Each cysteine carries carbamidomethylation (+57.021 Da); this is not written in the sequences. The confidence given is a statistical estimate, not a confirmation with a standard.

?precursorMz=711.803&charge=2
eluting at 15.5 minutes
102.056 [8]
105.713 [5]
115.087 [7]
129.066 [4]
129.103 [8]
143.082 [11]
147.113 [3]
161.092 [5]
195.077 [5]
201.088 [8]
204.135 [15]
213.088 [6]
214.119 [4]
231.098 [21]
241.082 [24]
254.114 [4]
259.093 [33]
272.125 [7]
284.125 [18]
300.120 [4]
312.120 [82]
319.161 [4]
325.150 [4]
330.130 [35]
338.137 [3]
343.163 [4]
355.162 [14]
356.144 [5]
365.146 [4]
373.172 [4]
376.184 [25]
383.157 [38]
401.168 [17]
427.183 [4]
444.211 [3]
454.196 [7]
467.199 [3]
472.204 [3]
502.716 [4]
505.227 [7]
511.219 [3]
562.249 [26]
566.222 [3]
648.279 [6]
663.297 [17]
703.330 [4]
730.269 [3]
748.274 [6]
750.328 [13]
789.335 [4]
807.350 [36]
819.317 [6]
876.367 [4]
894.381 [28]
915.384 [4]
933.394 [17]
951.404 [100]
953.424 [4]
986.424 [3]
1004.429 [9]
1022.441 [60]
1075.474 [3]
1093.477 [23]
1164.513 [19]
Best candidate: EEAAAGSGSTGEGDGK, probability 99%
Modifications: none | Explained intensity: 87% | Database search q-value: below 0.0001 | Protein match: 26S proteasome non-ATPase regulatory subunit 3 (Psmd3, P14685) | Location: 37-52 | Protein's organism: Mus musculus
Labelled peaks: a1 (102.056), AA-CO internal (115.087), AG internal (129.066), y1-H2O (129.103), AA internal (143.082), y1 (147.113), EA internal (201.088), y2 (204.135), AAA internal (214.119), a2 (231.098), b2-H2O (241.082), EAA-H2O internal (254.114), b2 (259.093), EAA internal (272.125), b3-H2O (312.120), y3 (319.161), b3 (330.130), EAAA internal (343.163), a4 (373.172), y4 (376.184), b4-H2O (383.157), b4 (401.168), a5 (444.211), b5-H2O (454.196), y11-H2O^2 (467.199), b5 (472.204), y12-H2O^2 (502.716), y5 (505.227), b6-H2O (511.219), y6 (562.249), y7 (663.297), y8 (750.328), y9-H2O (789.335), y9 (807.350), y10-H2O (876.367), y10 (894.381), y11-H2O (933.394), y11 (951.404), y12-H2O (1004.429), y12 (1022.441), y13-H2O (1075.474), y13 (1093.477), y14 (1164.513)

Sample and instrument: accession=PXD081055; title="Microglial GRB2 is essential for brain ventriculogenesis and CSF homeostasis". The sample originates from Mus musculus. Whole brain lysed in RIPA, reduced, alkylated, chloroform/methanol precipitated, LysC/trypsin digested, C18 desalted; nanoLC (nanoACQUITY C18, 180 min gradient) on Q Exactive Plus, data-dependent top-20 HCD, label-free quantification. Sample details: material: whole brain; genotype: wild type (Grb2 fl/fl control). The digest was prepared with trypsin. Instrument = Q Exactive Plus; fragmentation = HCD.